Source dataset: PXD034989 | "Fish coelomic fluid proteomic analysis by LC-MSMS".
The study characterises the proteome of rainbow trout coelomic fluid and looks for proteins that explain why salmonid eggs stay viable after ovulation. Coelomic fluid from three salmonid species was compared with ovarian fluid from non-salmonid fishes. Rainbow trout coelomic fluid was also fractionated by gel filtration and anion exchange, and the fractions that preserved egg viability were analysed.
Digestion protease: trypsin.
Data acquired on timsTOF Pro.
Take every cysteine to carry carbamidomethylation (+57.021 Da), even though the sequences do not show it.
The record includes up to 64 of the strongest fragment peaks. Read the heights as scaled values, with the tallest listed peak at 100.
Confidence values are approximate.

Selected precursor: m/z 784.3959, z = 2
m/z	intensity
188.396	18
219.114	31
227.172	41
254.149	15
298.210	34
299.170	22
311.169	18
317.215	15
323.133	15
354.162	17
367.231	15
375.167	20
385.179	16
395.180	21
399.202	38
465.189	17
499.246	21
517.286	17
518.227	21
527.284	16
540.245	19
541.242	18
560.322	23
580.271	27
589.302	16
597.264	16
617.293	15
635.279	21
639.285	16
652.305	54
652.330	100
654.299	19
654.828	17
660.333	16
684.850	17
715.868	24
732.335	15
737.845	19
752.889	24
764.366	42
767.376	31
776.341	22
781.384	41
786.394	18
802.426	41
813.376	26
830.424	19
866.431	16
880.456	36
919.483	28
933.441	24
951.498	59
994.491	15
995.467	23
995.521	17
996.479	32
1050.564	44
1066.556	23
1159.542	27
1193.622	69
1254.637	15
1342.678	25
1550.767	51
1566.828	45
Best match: M[+15.9949]IQEVAVQLFMDK 90%
Mods: oxidation on M1
Chemical formula: C69H114N16O21S2
Theoretical neutral mass: 1566.7786 Da
Error: -0.9 ppm
Order not fixed by the main ion series: M1-E4, Q8-L9, F10-K13
Annotation:
  375.167 y3-H2O
  518.227 b4
  540.245 y4
  589.302 a5
  617.293 b5
  764.366 y6-NH3
  781.384 y6
  880.456 y7
  951.498 y8
  1050.564 y9